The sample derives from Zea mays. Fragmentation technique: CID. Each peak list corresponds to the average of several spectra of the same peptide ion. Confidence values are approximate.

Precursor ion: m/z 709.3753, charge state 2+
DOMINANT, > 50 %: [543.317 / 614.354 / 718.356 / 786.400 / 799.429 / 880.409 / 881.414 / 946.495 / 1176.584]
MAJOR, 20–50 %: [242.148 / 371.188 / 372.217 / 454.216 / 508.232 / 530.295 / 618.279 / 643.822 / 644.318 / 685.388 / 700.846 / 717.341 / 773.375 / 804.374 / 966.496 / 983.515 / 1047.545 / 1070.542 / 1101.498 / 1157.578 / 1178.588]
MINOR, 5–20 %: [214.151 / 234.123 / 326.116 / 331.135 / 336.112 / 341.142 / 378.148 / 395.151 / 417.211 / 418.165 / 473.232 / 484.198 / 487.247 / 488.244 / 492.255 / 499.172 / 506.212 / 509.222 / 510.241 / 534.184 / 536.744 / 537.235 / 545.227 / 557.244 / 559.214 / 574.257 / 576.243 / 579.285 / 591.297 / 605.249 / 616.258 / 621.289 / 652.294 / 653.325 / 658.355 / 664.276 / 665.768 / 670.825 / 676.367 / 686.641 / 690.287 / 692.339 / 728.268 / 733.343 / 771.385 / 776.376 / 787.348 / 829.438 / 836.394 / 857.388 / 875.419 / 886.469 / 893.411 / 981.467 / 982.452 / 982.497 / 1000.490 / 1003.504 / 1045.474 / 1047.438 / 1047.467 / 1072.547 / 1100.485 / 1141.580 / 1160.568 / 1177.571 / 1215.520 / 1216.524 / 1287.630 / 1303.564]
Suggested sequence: LQETFNAAPGTLR
Confidence in the match: 99%
Other contenders: none
Mods: none | Monoisotopic mass: 1416.7361 Da | Bond coverage: 7 of 12 | Order taken from the database: L1-Q2, P9-R13
Ion assignments: 214.151: a2, 242.148: b2, 371.188: b3, 372.217: y3-NH3, 454.216: b4-H2O, 506.212: QETF internal, 543.317: y5, 614.354: y6, 643.822: y12-H2O++, 644.318: y12-NH3++, 685.388: y7, 700.846: precursor-NH3++, 733.343: b6, 776.376: a7, 787.348: b7-NH3, 799.429: y8, 804.374: b7, 875.419: b8, 946.495: y9, 1047.545: y10, 1176.584: y11, 1177.571: y11 13C, 1287.630: y12-NH3